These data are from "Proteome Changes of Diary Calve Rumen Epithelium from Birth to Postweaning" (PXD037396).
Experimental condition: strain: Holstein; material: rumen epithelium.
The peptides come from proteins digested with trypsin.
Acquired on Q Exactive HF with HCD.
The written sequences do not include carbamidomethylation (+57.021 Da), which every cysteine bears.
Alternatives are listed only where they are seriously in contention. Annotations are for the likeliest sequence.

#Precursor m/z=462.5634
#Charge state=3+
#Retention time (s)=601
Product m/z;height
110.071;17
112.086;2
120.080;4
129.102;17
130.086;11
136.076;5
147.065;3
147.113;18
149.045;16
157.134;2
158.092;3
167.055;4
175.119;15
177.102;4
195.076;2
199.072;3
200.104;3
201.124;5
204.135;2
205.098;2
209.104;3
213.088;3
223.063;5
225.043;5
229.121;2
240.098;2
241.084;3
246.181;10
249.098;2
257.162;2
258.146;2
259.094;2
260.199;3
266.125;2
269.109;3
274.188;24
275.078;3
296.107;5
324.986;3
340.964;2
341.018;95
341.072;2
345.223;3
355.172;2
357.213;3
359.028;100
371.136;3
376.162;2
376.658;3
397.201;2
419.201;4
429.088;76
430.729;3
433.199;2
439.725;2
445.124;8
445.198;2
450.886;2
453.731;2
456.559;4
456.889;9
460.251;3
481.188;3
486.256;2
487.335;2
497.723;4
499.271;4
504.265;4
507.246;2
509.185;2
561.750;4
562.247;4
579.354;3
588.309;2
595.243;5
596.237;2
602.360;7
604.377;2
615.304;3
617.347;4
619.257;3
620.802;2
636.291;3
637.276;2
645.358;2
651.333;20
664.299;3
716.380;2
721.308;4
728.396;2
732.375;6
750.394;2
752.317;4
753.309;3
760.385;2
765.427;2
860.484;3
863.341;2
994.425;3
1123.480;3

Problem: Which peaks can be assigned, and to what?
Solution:
110.071 → immonium H
129.102 → y1-H2O+
130.086 → y1-NH3+
147.113 → y1+
240.098 → b2-H2O+
241.084 → b2-NH3+
246.181 → y2+
357.213 → y3-H2O+
371.136 → b3-H2O+
376.162 → b6-H2O++
376.658 → b6-NH3++
397.201 → int. MHK
433.199 → b7-NH3++
456.559 → parent-H2O+++
456.889 → parent-NH3+++
486.256 → y4-H2O+
497.723 → b8-NH3++
499.271 → y8++
504.265 → y4+
509.185 → b4-NH3+
561.750 → b9-H2O++
562.247 → b9-NH3++
617.347 → y5+
620.802 → y10-NH3++
636.291 → b5-H2O+
637.276 → b5-NH3+
732.375 → y6+
752.317 → b6-NH3+
860.484 → y7+
994.425 → b8-NH3+
1123.480 → b9-NH3+

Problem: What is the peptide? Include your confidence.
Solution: QEMHKDLEEVK
Estimated confidence: firm, 99%

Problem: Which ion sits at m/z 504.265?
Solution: Peak at m/z 504.265, assigned y4+: the last 4 residues (EEVK), charge 1+.

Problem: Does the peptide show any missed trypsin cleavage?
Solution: 1 missed: after K5.